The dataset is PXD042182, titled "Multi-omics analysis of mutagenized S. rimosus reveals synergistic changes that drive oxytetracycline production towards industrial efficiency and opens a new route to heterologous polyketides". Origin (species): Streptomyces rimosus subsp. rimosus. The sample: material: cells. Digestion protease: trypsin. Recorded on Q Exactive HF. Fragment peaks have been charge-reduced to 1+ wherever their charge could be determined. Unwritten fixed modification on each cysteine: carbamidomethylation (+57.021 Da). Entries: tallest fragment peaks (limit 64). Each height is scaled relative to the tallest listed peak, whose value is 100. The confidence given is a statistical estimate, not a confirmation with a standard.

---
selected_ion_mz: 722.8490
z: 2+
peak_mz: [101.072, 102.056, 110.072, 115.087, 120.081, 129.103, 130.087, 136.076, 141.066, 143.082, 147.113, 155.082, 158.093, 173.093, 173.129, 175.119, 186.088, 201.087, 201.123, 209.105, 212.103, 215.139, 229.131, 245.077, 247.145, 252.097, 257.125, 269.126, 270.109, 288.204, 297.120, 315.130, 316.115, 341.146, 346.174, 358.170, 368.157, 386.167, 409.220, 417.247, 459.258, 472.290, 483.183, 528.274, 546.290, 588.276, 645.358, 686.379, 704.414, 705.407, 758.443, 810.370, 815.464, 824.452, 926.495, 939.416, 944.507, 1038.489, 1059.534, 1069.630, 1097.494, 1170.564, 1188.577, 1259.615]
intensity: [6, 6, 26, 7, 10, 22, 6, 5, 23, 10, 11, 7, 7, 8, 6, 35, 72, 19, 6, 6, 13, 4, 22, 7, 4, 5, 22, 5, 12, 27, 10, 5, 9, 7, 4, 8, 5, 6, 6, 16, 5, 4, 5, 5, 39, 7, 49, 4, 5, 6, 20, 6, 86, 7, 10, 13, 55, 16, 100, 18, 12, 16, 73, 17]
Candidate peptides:
1. GGAAEDEGLVEELR, confident, 99%
Mods: none | Elemental formula: C59H97N17O25 | Precursor error: -0.5 ppm | Intensity explained: 71% | Bond coverage: 11 of 13 | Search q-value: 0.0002 | Protein match: Acetyl-coenzyme A synthetase (acsA2, A0ABY3Z215) | Protein's organism: Streptomyces rimosus
Peak annotations: 1059.534 -> y9 | 815.464 -> y7 | 1188.577 -> y10 | 186.088 -> b3 | 944.507 -> y8 | 645.358 -> y5 | 546.290 -> y4 | 175.119 -> y1 | 288.204 -> y2 | 257.125 -> b4 | 229.131 -> a4 | 758.443 -> y6 | 201.087 -> int(AE) | 1259.615 -> y11 | 417.247 -> y3 | 1170.564 -> y10-18 | 926.495 -> y8-18 | 143.082 -> int(AA) | 316.115 -> int(AED) | 173.093 -> int(AE-28) | 358.170 -> a5 | 245.077 -> int(ED) | 115.087 -> int(AA-28) | 158.093 -> a3 | 102.056 -> Imm-E | 386.167 -> b5 | 368.157 -> b5-18 | 528.274 -> y4-18 | 483.183 -> b6-18